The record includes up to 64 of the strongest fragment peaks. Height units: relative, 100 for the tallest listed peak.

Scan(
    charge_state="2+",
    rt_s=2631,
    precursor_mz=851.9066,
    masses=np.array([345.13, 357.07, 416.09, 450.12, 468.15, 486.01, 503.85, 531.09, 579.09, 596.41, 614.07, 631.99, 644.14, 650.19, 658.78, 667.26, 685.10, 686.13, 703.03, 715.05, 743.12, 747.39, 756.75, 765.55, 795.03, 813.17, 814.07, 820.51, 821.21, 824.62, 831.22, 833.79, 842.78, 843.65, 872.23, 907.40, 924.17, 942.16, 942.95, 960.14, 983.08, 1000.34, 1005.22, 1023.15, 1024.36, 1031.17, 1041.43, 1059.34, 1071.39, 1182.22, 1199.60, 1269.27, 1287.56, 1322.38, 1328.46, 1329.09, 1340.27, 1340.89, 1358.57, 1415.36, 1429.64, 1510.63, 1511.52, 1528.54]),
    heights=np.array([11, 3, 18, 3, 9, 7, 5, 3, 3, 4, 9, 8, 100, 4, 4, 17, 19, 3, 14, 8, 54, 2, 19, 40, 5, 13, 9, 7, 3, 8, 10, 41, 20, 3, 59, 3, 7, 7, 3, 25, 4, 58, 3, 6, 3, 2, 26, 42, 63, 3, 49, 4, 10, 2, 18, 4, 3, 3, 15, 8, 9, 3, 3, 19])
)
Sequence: TATTEQAQEVC[Nethylmaleimide]AGIR [99%]
Mods: N-ethylmaleimide on C11 | Molecular formula: C69H115N21O27S | Theoretical neutral mass: 1701.7992 Da | Mass error: -0.3 ppm | Share of listed intensity explained: 78% | Bonds covered: 13 of 14 | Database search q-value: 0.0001 | Neutral mass: 1701.799 Da | Residues the ladder does not order: T1-A2
Marked peaks:
m/z 345.13: y3
m/z 416.09: y4
m/z 644.14: y5
m/z 743.12: y6
m/z 872.23: y7
m/z 1000.34: y8
m/z 1071.39: y9
m/z 1199.60: y10
m/z 1328.46: y11
m/z 1429.64: y12
m/z 715.05: y12^2
m/z 765.55: y13^2
m/z 631.99: b6
m/z 831.22: b8
m/z 960.14: b9
m/z 1059.34: b10
m/z 1287.56: b11
m/z 1358.57: b12
m/z 1415.36: b13
m/z 1528.54: b14
m/z 756.75: y13-H2O^2
m/z 357.07: b4-H2O
m/z 486.01: b5-H2O
m/z 614.07: b6-H2O
m/z 685.10: b7-H2O
m/z 813.17: b8-H2O
m/z 1041.43: b10-H2O
m/z 1510.63: b14-H2O
m/z 842.78: parent-H2O^2

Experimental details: Peptides were generated by digestion with trypsin. Measured on Orbitrap Fusion Lumos (CID). Low-resolution MS/MS; allow 0.5 m/z on fragment masses.